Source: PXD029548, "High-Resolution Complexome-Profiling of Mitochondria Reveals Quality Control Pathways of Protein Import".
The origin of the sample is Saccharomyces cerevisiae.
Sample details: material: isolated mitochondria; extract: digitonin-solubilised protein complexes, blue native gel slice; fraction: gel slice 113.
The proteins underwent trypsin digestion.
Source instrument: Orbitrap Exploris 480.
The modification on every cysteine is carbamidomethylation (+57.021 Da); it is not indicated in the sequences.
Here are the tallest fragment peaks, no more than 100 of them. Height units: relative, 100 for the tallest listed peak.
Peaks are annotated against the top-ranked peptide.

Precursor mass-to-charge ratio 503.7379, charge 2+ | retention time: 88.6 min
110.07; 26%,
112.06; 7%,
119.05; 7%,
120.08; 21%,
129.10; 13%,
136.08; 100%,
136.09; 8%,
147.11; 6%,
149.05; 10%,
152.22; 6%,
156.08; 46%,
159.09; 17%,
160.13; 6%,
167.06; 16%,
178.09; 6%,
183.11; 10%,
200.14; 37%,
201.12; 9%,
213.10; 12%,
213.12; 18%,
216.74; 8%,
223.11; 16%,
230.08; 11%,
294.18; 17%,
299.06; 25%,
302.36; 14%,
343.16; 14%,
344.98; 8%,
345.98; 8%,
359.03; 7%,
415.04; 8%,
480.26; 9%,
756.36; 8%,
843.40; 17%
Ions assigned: immonium F 120.08 | y1-18 129.10 | immonium Y 136.08 | y1 147.11 | immonium W 159.09 | a2 223.11 | y2 294.18 | y3 480.26 | y5 756.36 | y6 843.40
Best match: YSEFWFK (confident, 99%)
Mods: none | Chemical formula: C52H63N9O12 | Share of listed intensity explained: 41% | Bond coverage: 5 of 6 | Measured neutral mass: 1005.461 Da | Order not fixed by the main ion series: E3-F4